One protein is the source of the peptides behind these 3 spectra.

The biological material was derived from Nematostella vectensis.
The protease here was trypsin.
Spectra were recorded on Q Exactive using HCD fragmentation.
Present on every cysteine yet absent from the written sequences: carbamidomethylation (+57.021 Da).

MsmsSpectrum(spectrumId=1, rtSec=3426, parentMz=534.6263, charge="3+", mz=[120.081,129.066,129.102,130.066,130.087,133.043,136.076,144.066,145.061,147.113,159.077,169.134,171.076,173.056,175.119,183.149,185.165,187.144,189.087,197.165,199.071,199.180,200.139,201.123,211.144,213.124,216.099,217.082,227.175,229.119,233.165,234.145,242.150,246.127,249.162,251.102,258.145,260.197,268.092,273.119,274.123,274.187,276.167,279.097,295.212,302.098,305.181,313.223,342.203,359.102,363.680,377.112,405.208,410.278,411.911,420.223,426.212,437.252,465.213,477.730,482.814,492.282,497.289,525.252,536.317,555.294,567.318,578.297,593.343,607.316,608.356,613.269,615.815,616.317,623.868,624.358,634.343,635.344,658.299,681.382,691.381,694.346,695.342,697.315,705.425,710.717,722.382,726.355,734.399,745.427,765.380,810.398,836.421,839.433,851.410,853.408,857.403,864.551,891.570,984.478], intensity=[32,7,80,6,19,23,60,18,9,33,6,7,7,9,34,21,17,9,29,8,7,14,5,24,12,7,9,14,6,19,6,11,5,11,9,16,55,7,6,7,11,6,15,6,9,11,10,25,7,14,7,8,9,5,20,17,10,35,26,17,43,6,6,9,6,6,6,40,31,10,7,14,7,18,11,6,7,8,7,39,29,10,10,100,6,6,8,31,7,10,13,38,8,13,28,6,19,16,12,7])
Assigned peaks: 136.076 (Imm-Y) | 175.119 (y1) | 200.139 (b2) | 274.187 (y2) | 295.212 (b3-H2O) | 313.223 (b3) | 410.278 (b4) | 420.223 (y3-NH3) | 437.252 (y3) | 536.317 (y4) | 593.343 (y5) | 722.382 (y6) | 836.421 (y7)
Call: KAIPLNENEGVYVR
Confidence: 0.99

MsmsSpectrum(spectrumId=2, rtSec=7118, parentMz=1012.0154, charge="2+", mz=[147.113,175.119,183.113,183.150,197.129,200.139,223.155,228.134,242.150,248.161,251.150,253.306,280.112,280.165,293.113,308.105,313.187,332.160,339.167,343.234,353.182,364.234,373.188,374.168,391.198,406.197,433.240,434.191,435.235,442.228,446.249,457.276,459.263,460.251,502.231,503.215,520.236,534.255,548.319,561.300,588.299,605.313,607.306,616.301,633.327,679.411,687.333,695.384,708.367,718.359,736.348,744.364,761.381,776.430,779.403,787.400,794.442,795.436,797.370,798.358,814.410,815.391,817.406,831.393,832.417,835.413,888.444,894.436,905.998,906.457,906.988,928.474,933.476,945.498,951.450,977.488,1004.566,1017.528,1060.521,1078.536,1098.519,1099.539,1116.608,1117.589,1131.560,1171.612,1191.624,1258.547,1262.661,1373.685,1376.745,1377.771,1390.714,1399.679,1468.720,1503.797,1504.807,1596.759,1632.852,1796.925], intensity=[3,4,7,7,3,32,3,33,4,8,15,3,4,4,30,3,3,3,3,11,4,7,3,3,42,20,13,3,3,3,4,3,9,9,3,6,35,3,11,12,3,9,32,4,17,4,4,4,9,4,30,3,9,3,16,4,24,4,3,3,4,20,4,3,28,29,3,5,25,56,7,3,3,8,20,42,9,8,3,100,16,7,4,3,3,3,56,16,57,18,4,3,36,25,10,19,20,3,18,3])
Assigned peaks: 147.113 (y1) | 200.139 (a2) | 228.134 (b2) | 242.150 (internal LQ) | 248.161 (y2) | 293.113 (internal YE) | 313.187 (internal LQA) | 373.188 (b3-H2O) | 374.168 (b3-NH3) | 391.198 (b3) | 406.197 (internal LYE) | 433.240 (y4) | 442.228 (internal ELQA) | 502.231 (b4-H2O) | 503.215 (b4-NH3) | 520.236 (b4) | 534.255 (internal YELQ) | 607.306 (y6) | 616.301 (b5-NH3) | 633.327 (b5) | 736.348 (y7) | 744.364 (b6-NH3) | 761.381 (b6) | 814.410 (b7-H2O) | 815.391 (b7-NH3) | 817.406 (y8-H2O) | 832.417 (b7) | 835.413 (y8) | 888.444 (y9-H2O) | 906.457 (y9) | 928.474 (b8-NH3) | 945.498 (b8) | 977.488 (y10) | 1060.521 (y11-H2O) | 1078.536 (y11) | 1117.589 (b10) | 1171.612 (b11-NH3) | 1191.624 (y12) | 1262.661 (y13) | 1373.685 (y14-NH3) | 1390.714 (y14) | 1632.852 (y16)
Call: NLYELQAITAAVESSGQTK
Confidence: 0.90

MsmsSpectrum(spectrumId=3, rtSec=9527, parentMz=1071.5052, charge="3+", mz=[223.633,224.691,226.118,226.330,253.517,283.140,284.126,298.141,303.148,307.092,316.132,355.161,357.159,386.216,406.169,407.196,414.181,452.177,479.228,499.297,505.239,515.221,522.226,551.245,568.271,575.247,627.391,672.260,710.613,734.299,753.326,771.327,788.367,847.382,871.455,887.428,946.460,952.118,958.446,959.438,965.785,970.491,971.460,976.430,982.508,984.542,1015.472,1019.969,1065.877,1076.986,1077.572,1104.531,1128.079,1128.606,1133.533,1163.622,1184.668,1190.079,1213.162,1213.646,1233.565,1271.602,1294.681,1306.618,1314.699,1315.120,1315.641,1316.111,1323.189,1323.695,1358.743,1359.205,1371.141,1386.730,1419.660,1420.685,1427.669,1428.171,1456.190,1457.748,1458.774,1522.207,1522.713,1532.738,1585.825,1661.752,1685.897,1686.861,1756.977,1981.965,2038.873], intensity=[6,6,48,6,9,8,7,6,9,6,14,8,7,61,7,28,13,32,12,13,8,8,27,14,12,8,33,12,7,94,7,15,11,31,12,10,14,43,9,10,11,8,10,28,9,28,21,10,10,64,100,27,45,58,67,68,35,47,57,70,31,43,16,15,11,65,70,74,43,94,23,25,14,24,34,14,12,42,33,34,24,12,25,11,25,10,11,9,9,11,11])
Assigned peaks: 283.140 (internal GPQ) | 407.196 (y3) | 414.181 (internal MGPQ) | 522.226 (y4) | 734.299 (y6) | 847.382 (y7) | 976.430 (y8) | 1019.969 (y16^2+) | 1076.986 (y17^2+) | 1104.531 (y9) | 1133.533 (y18^2+) | 1190.079 (y19^2+) | 1233.565 (y10) | 1271.602 (y20^2+) | 1306.618 (y21-NH3^2+) | 1315.120 (y21^2+) | 1419.660 (y11) | 1427.669 (y23^2+) | 1456.190 (y24^2+) | 1532.738 (y12) | 1661.752 (y13)
Call: AVMGPQSYLLNTFEELWEKELPDDMEK
Confidence: 0.90

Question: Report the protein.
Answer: Major vault protein (NEMVEDRAFT_v1g238247, A7RH80).

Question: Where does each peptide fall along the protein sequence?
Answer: KAIPLNENEGVYVR (391-404), AVMGPQSYLLNTFEELWEKELPDDMEK (413-439), NLYELQAITAAVESSGQTK (773-791).

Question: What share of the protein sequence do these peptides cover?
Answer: Covered: 60 of 979 residues = 6%.